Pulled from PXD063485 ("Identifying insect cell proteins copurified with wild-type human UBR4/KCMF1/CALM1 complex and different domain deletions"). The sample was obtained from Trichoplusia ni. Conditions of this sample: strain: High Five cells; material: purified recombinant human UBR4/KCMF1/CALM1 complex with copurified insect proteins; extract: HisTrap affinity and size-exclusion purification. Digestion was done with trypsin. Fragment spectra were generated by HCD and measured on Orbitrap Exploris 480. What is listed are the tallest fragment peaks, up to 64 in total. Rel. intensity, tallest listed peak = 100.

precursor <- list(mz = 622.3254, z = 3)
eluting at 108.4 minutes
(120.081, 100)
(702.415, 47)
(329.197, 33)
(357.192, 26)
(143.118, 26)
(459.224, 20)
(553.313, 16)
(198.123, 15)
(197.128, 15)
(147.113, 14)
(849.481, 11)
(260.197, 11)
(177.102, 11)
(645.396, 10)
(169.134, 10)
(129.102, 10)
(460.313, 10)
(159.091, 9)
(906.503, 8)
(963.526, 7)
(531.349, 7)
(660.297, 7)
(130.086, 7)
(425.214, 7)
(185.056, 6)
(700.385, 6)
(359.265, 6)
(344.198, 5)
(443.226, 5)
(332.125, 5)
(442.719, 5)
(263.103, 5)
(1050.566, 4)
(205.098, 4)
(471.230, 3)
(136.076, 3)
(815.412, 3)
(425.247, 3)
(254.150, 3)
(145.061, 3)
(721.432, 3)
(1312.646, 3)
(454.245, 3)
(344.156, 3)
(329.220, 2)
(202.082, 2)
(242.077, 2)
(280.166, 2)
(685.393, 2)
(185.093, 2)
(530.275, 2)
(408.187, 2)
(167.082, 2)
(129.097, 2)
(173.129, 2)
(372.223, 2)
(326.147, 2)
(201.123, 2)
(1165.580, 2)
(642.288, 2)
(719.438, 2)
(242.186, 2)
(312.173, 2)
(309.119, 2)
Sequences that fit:
  [Carbamidomethyl]-IWPVFDSGGFGNATVLK, 0.70
Observed mass: 1863.954 Da
Assignments:
| m/z | ion |
|---|---|
| 147.113 | y1 |
| 260.197 | y2 |
| 359.265 | y3 |
| 460.313 | y4 |
| 531.349 | y5 |
| 645.396 | y6 |
| 702.415 | y7 |
| 849.481 | y8 |
| 425.247 | y8^2 |
| 906.503 | y9 |
| 963.526 | y10 |
| 1050.566 | y11 |
| 1165.580 | y12 |
| 1312.646 | y13 |
| 357.192 | b2 |
| 454.245 | b3 |
| 553.313 | b4 |
| 700.385 | b5 |
| 815.412 | b6 |
| 129.102 | y1-18 |
| 130.086 | y1-17 |
| 242.186 | y2-18 |
| 685.393 | y7-17 |
| 143.118 | a1 |
| 329.197 | a2 |
| 145.061 | internal-SG |
| 169.134 | internal-PV-28 |
| 173.129 | internal-TV-28 |
| 177.102 | internal-GF-28 |
| 197.128 | internal-PV |
| 201.123 | internal-TV |
| 202.082 | internal-SGG |
| 205.098 | internal-GF |
| 263.103 | internal-FD |
| 344.156 | internal-GNAT |
| 344.198 | internal-PVF |
| 459.224 | internal-PVFD |
| 530.275 | internal-WPVF |
| 120.081 | immonium F |
| 159.091 | immonium W |